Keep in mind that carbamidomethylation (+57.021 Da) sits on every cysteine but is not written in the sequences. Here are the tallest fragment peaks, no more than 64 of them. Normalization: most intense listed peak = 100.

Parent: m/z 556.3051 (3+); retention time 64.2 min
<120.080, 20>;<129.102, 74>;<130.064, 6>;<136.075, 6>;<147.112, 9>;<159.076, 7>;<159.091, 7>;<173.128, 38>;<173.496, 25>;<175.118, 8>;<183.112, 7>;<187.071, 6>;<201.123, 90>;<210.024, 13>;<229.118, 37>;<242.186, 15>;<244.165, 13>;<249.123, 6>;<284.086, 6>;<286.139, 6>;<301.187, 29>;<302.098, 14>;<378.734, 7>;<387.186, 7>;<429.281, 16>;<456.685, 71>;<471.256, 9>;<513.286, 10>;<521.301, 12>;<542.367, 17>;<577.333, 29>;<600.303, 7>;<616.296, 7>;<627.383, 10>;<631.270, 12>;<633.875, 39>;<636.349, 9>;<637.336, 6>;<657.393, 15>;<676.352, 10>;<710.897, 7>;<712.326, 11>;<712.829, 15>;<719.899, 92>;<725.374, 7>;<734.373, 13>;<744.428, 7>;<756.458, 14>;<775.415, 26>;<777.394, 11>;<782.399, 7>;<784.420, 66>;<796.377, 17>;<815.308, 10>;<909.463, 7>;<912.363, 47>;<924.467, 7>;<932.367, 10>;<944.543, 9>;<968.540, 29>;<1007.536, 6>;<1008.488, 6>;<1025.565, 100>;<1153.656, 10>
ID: VEGDLKGPDVDIKGPK 99%
Molecular formula: C73H123N19O25 | Error: -0.2 ppm | Intensity explained: 62% | Backbone bonds with an ion: 14 of 15 | Source protein: AHNAK nucleoprotein (Ahnak, E9Q616) | Species: Mus musculus | Order not shown by the fragments: P8-D9
Annotation: 129.102 -> y1-18, 147.112 -> y1, 159.076 -> internal EG-28, 187.071 -> internal EG, 201.123 -> a2, 229.118 -> b2, 242.186 -> internal LK, 244.165 -> y2, 284.086 -> internal EGD-18, 286.139 -> b3, 301.187 -> y3, 302.098 -> internal EGD, 378.734 -> y7^2+, 429.281 -> y4, 513.286 -> y10^2+, 542.367 -> y5, 577.333 -> y11^2+, 633.875 -> y12^2+, 657.393 -> y6, 710.897 -> y14-18^2+, 719.899 -> y14^2+, 756.458 -> y7, 775.415 -> y15-18^2+, 784.420 -> y15^2+, 968.540 -> y9, 1025.565 -> y10, 1153.656 -> y11

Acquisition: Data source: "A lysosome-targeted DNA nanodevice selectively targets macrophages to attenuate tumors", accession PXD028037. The sample was taken from Mus musculus. The protease here was trypsin. Note that the data were acquired on Orbitrap Fusion Lumos with HCD fragmentation.